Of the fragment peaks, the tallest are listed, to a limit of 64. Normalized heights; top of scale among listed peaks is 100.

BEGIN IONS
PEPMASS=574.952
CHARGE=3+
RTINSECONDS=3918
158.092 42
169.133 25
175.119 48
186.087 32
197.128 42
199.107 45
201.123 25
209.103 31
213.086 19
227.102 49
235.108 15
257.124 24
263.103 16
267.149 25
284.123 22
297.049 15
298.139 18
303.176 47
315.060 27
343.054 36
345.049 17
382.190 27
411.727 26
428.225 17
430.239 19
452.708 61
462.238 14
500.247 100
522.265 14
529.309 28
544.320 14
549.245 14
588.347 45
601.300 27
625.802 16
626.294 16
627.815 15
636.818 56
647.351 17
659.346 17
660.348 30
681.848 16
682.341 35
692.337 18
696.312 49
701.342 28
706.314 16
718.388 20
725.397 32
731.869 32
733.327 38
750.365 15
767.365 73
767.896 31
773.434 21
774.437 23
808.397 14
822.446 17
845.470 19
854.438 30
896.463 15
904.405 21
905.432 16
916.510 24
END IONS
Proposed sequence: (-17.03)-QIPEASASTHAGKWEK (almost certain)
Modified residues: cyclisation to pyroglutamate on the N-terminus
Formula: C76H115N21O25
Monoisotopic mass: 1721.8373 Da
Cleavages seen: 9 of 15
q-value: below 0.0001
Order taken from the database: Q1-I2, S6-S8, G12-K13, W14-K16
Labelled peaks: 500.247: y14^3, 767.365: b8, 636.818: y12^2, 197.128: a2, 701.342: y13^2, 601.300: y11^2, 718.388: y6, 692.337: y13-18^2, 428.225: y7^2, 647.351: y5, 627.815: y12-18^2, 462.238: y3, 522.265: b5

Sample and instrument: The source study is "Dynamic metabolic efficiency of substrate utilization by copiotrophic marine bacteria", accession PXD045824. The study covers Alteromonas macleodii and Ruegeria pomeroyi DSS-3. Sample details: strain: DSS-3; material: cells; medium: acetate. The protease used was trypsin. Instrument of acquisition: Orbitrap Fusion.